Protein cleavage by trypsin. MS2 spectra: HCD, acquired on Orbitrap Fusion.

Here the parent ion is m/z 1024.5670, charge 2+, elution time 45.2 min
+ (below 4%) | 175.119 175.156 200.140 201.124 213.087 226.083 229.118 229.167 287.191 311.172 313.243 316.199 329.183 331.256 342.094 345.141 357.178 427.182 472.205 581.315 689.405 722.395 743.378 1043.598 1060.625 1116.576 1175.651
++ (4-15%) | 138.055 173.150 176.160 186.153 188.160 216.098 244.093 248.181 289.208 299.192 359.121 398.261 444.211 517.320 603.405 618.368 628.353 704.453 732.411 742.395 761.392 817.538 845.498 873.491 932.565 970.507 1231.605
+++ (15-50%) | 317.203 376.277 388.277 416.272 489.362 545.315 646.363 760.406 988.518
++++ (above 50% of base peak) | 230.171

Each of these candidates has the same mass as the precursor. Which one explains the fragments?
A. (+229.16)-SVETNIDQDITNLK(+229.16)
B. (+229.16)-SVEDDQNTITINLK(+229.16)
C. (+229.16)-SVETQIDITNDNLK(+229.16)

It's A: (+229.16)-SVETNIDQDITNLK(+229.16).

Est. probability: 0.99
Peak identities:
mz,ion
376.277,y1
489.362,y2
603.405,y3
704.453,y4
817.538,y5
932.565,y6
1060.625,y7
1175.651,y8
317.203,b1
416.272,b2
545.315,b3
646.363,b4
760.406,b5
873.491,b6
988.518,b7
1116.576,b8
1231.605,b9
1043.598,y7-NH3
398.261,b2-H2O
628.353,b4-H2O
742.395,b5-H2O
743.378,b5-NH3
970.507,b7-H2O
289.208,a1
388.277,a2
517.320,a3
618.368,a4
732.411,a5
845.498,a6
201.124,int VE-CO
216.098,int TN
229.118,int VE
244.093,int DQ
311.172,int TNI-H2O
329.183,int TNI
345.141,int ETN
357.178,int IDQ
359.121,int DQD
444.211,int VETN
472.205,int IDQD
230.171,tag ion